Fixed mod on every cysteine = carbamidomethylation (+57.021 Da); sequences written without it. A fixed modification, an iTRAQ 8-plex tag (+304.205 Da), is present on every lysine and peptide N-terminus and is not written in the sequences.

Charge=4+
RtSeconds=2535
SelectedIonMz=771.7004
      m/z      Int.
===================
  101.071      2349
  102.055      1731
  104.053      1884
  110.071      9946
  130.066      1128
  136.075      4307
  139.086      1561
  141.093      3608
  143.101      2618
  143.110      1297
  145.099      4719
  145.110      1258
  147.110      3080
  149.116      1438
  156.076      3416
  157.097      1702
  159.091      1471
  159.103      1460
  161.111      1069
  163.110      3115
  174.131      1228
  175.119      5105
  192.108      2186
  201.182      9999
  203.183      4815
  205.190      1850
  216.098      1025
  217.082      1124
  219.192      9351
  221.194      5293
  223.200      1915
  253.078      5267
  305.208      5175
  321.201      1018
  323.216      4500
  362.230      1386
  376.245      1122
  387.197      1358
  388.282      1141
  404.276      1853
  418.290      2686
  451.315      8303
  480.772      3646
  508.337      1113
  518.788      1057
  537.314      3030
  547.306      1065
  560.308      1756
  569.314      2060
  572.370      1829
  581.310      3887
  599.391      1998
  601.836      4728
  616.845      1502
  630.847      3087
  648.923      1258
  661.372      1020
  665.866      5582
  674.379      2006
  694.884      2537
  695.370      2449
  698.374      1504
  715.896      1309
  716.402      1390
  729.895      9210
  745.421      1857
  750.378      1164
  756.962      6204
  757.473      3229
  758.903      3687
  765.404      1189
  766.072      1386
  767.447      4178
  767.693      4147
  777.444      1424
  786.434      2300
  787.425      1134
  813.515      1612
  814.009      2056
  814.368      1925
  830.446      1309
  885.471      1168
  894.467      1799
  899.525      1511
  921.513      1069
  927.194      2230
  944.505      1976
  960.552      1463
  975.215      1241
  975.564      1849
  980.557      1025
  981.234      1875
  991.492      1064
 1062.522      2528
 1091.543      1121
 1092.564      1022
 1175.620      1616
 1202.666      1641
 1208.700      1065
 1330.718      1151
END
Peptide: EREIQIEQQISEVSNLKK 0.99
Modified residues: only the fixed ones | Molecular formula: C113[13C]21H231N36[15N]3O42 | Matched intensity: 25% | Bonds covered: 9 of 17 | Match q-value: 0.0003 | Organism: Penaeus vannamei | Observed mass: 3082.772 Da
Ion assignments: [(451.315, "y1"), (599.391, "y5^2+"), (648.923, "y6^2+"), (756.962, "y8^2+"), (480.772, "b5^2+"), (537.314, "b6^2+"), (1202.666, "b7"), (601.836, "b7^2+"), (1330.718, "b8"), (665.866, "b8^2+"), (729.895, "b9^2+"), (786.434, "b10^2+"), (894.467, "b12^2+"), (885.471, "b12-H2O^2+"), (1092.564, "b16-NH3^2+"), (767.447, "precursor-NH3^4+"), (101.071, "immonium Q"), (102.055, "immonium E"), (767.693, "precursor-NH3^4+ 13C")]

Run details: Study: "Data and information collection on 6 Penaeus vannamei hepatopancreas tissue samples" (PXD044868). Species sampled: Penaeus vannamei. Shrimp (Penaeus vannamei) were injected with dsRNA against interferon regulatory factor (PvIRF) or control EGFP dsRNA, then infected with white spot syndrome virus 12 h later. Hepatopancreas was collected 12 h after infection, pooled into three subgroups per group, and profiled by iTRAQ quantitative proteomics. Recorded for this sample: material: hepatopancreas; treatment: white spot syndrome virus infection; time: 12 h post infection. Protein cleavage by trypsin. Instrument for these spectra: Q Exactive HF.